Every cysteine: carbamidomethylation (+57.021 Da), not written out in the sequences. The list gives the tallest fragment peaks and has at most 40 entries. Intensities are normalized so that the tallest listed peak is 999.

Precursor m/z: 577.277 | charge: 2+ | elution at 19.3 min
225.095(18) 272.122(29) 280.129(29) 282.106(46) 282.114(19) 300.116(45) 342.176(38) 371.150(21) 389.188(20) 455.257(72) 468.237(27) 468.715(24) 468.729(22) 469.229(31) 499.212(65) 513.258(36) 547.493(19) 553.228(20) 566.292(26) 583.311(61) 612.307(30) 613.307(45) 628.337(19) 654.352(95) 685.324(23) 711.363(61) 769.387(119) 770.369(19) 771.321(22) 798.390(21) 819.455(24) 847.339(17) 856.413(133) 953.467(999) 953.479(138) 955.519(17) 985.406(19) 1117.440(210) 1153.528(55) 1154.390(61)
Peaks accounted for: 342.176 [y3 +VSH]; 455.257 [y4 +I]; 583.311 [y5 +Q]; 654.352 [y6 +A]; 769.387 [y7 +D]; 856.413 [y8 +S]; 953.467 [y9 +P]; 225.095 [y2-H2O]; 566.292 [y5-NH3]; 468.237 [y9-H2O++]; 468.729 [y9-NH3++]; 280.129 [b3-H2O]; 553.228 [b6-H2O]; 282.106 [internal PSD-H2O]; 300.116 [internal PSD]; 499.212 [internal PSDAQ]
Top hit: EAPSDAQIVSH
How sure: 0.99
Modifications: none | Explained intensity: 65% | Bond coverage: 7 of 10 | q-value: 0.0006 | Source protein: Proline--tRNA ligase (proS, B8GWT1) | Taxon: Caulobacter vibrioides | Precursor neutral mass: 1152.539 Da | Termini: one end was not made by the enzyme

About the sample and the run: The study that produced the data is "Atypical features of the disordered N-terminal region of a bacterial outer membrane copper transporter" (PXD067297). The sample under study is from Caulobacter vibrioides NA1000. Caulobacter vibrioides strains with mutated or truncated PcoB (outer membrane copper transporter) and PcoA were compared by proteomics of periplasmic/outer membrane fractions. The study asks how the PcoB N-terminal domain affects PcoA and PcoB abundance and stability. Recorded for this sample: strain: NA1000; medium: PYE. Peptides were generated by digestion with trypsin. Which instrument? timsTOF Pro.